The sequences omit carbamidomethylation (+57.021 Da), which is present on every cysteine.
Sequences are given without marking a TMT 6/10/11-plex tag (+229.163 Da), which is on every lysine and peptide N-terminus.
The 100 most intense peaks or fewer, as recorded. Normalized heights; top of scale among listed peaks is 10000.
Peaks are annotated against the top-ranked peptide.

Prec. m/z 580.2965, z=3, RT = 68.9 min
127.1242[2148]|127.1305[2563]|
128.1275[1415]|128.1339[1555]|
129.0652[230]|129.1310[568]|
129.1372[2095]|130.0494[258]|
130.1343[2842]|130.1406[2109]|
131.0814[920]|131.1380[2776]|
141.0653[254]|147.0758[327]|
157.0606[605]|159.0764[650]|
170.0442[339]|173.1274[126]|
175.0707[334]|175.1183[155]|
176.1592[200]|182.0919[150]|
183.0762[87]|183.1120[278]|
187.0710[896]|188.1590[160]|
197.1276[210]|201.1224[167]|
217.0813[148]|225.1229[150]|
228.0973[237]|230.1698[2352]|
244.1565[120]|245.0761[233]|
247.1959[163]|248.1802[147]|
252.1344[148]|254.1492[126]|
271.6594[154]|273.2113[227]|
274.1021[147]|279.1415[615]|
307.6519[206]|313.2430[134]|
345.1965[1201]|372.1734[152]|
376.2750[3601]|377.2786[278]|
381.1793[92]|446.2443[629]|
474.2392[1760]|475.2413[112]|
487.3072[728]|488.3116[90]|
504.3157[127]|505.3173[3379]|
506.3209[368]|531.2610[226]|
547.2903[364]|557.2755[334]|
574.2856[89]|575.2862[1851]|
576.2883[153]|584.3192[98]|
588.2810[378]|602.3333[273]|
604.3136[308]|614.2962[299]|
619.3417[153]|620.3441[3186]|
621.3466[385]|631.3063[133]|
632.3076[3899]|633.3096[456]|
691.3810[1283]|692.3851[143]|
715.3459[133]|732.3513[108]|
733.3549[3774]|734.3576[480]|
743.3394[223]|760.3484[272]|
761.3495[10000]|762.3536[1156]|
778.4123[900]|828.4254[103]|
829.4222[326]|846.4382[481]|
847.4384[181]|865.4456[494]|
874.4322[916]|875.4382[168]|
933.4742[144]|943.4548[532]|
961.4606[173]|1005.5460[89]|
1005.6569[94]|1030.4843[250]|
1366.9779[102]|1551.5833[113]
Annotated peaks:
ion	m/z
y1	376.28
y2	505.32
y3	620.34
y4	691.38
y5	778.41
y6	865.45
b1	345.20
b2	474.24
b3	575.29
b4	632.31
b5	761.35
b6	874.43
b7	961.46
y2-H2O	487.31
y2-H2O++	244.16
y3-H2O	602.33
b3-H2O	557.28
b4-H2O	614.30
b5-H2O	743.34
b7-H2O	943.45
b8-H2O	1030.48
a2	446.24
a3	547.29
a4	604.31
a5	733.35
a6	846.44
a7	933.47
int TG-CO	131.08
int TG-H2O	141.07
int SS-CO	147.08
int SS-H2O	157.06
int TG	159.08
int LS-CO	173.13
int SS	175.07
int LS-H2O	183.11
int GE	187.07
int LS	201.12
int DE-CO	217.08
int DE	245.08
int SAD	274.10
whole tag	230.17
tag reporter	127.12
tag reporter	127.13
tag reporter	128.13
tag reporter	128.13
tag reporter	129.13
tag reporter	129.14
tag reporter	130.13
tag reporter	130.14
tag reporter	131.14
y1 isotope	377.28
b2 isotope	475.24
y2-H2O isotope	488.31
y2 isotope	506.32
b3 isotope	576.29
y3 isotope	621.35
b4 isotope	633.31
y4 isotope	692.39
a5 isotope	734.36
b5 isotope	762.35
a6 isotope	847.44
b6 isotope	875.44
Best match: DETGELSSADEK, probability 99%
Mods: only the fixed ones; Molecular formula: C66[13C]8H121N15[15N]2O30; Precursor error: +0.1 ppm; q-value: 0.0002; Species: Homo sapiens; Measured neutral mass: 1737.868 Da

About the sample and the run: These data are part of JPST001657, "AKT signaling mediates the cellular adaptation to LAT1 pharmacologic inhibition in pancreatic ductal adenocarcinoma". The sample analysed here came from Homo sapiens. The peptides result from digestion with trypsin. MS used: Q Exactive.